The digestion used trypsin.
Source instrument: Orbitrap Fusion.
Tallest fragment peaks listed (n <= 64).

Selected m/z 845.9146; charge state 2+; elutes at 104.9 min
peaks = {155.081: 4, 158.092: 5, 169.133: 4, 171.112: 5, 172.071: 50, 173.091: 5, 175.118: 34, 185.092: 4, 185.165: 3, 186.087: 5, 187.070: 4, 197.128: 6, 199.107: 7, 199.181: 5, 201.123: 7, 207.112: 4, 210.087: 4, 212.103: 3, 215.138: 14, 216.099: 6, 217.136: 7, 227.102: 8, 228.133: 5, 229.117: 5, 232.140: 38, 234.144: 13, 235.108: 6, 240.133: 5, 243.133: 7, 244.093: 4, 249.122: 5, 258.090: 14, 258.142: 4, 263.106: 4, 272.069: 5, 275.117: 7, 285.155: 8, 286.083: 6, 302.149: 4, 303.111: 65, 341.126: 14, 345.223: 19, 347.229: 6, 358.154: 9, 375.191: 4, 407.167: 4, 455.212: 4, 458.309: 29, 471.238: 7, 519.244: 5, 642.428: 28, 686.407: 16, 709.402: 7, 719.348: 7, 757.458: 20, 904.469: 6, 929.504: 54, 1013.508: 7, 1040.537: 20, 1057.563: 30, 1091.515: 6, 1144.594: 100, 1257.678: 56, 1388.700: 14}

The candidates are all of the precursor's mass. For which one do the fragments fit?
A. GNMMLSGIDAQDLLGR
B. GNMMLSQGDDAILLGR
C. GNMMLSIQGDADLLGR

GNMMLSQGDDAILLGR (B). b and y ions that find a matching peak: 10 for A, 12 for B and 10 for C.

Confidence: 99%
Identified fragments:
- y1-NH3, 158.092
- internal-LG, 171.112
- b2, 172.071
- y1, 175.118
- internal-QG, 186.087
- internal-DA, 187.070
- internal-LS, 201.123
- internal-SQ, 216.099
- y2, 232.140
- a3, 275.117
- b3-NH3, 286.083
- b3, 303.111
- y3, 345.223
- y4, 458.309
- y6, 642.428
- y7, 757.458
- y9, 929.504
- y10-NH3, 1040.537
- y10, 1057.563
- y11, 1144.594
- y12, 1257.678